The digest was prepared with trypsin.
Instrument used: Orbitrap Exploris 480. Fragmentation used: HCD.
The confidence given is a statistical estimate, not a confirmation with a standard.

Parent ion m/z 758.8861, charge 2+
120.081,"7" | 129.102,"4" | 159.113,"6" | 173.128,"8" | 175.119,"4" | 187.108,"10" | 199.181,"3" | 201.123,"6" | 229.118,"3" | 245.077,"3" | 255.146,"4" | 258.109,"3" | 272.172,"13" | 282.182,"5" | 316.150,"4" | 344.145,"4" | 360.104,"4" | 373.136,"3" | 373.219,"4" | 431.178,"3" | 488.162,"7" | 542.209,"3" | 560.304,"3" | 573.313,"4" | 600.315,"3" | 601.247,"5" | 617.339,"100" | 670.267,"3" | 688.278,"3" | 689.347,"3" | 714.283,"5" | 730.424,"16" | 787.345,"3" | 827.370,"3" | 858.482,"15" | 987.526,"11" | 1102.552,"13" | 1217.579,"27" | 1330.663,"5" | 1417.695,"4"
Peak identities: 120.081: imm. F, 159.113: a2, 173.128: int SI-CO, 175.119: y1, 187.108: b2, 201.123: int SI, 229.118: int ID, 245.077: int DE, 255.146: y2-NH3, 258.109: int EQ, 272.172: y2, 282.182: b3-H2O, 316.150: int SID, 344.145: int IDD, 360.104: int DDE, 373.136: int DEQ, 373.219: y3, 431.178: int SIDD, 488.162: int DDEQ, 600.315: y5-NH3, 617.339: y5, 730.424: y6, 787.345: b7, 858.482: y7, 987.526: y8, 1102.552: y9, 1217.579: y10, 1330.663: y11, 1417.695: y12
Peptide call: VSIDDEQIPFTPR
Certainty: 99%
Could also be: -
Elemental formula: C67H105N17O23 | Calculated mass: 1515.7569 Da | Precursor neutral mass: 1515.758 Da
Probable second peptide in the scan: THM[Oxidation]AQEILDGFDTLEGQEVK (3+, m/z 759.70): 560.304: y5, 689.347: y6, 714.283: b6, 827.370: b7